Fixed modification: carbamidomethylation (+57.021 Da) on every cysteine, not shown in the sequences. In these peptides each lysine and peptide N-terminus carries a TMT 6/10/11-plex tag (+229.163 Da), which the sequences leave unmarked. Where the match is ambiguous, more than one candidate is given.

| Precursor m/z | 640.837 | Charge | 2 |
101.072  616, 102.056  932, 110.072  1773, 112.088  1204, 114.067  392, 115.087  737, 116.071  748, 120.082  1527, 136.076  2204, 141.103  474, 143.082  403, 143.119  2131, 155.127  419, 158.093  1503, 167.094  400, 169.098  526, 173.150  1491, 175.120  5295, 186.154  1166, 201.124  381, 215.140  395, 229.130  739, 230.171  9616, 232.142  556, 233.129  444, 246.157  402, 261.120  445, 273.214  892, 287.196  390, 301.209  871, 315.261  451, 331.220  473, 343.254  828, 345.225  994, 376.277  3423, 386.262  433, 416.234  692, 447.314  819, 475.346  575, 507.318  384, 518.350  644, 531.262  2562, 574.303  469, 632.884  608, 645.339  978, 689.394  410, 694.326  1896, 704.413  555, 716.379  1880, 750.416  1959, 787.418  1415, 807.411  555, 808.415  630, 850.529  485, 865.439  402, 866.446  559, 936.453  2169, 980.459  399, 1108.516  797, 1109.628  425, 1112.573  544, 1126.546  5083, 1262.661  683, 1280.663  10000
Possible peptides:
1) ADDYLEVAR, near certain
Modified residues: only the fixed ones | Elemental formula: C53[13C]4H90N13[15N]O19 | Calculated monoisotopic mass: 1279.6611 Da | Bonds covered: 8 of 8 | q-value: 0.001 | Protein match: NADH-quinone oxidoreductase subunit C (nuoC, Q0KCS8) | Protein positions: 35-43
Peak labels: 102.056 (imm. E) | 112.088 (imm. R-NH3) | 136.076 (imm. Y) | 158.093 (y1-NH3) | 175.120 (y1) | 229.130 (y2-NH3) | 230.171 (tag ion) | 246.157 (y2) | 273.214 (a1) | 301.209 (b1) | 345.225 (y3) | 416.234 (b2) | 531.262 (b3) | 694.326 (b4) | 750.416 (y6) | 807.411 (b5) | 865.439 (y7) | 936.453 (b6) | 1280.663 (p)

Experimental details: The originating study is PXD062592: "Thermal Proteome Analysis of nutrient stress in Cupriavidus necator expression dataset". Organism of origin: Cupriavidus necator H16. Conditions of this sample: strain: H16; material: cells. Proteolytic enzyme: trypsin. Instrument used: Q Exactive. Multiply charged fragments may be listed at their singly charged m/z, since the data were charge-deconvoluted.